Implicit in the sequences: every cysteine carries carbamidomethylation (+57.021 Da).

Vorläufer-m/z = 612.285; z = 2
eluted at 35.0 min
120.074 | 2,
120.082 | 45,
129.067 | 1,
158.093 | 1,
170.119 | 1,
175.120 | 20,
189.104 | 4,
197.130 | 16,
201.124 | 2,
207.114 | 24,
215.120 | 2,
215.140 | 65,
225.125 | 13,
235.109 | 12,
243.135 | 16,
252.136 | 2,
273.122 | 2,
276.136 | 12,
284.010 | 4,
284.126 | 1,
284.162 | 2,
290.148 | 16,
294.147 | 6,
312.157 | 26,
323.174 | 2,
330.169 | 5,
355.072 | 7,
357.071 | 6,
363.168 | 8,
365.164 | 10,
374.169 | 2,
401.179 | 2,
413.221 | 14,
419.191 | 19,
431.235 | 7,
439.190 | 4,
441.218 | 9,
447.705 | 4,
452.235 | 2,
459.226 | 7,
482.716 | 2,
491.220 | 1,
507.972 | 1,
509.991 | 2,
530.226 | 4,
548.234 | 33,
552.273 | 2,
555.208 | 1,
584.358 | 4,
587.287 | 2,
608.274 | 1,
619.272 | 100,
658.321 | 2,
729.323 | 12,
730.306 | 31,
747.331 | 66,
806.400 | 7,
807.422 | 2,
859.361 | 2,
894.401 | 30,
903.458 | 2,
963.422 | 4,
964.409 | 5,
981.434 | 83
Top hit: ELAYQAEEDR
Probability correct: 99%
Mods: none; Chemical formula: C51H78N14O21; Calculated monoisotopic mass: 1222.5466 Da; Share of listed intensity explained: 70%; Bonds covered: 7 of 9; Species: Homo sapiens; Neutral mass: 1222.555 Da; Residues the ladder does not order: E1-L2, A3-Y4
Peak labels:
619.272,y(5)
981.434,y(8)
747.331,y(6)
215.140,a(2)
548.234,y(4)
730.306,y(6)-17
207.114,int(AY-28)
175.120,y(1)
419.191,y(3)
290.148,y(2)
243.135,b(2)
225.125,b(2)-18
235.109,int(AY)
729.323,y(6)-18
365.164,y(6)-18^2+
363.168,int(AYQ)
459.226,b(4)-18
964.409,y(8)-17
530.226,y(4)-18
963.422,y(8)-18
273.122,y(2)-17
587.287,b(5)-18
374.169,y(6)^2+
401.179,y(3)-18
658.321,b(6)-18
491.220,y(8)^2+
158.093,y(1)-17

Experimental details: Organism: Homo sapiens. The peptides come from proteins digested with trypsin. Fragmentation mode: HCD.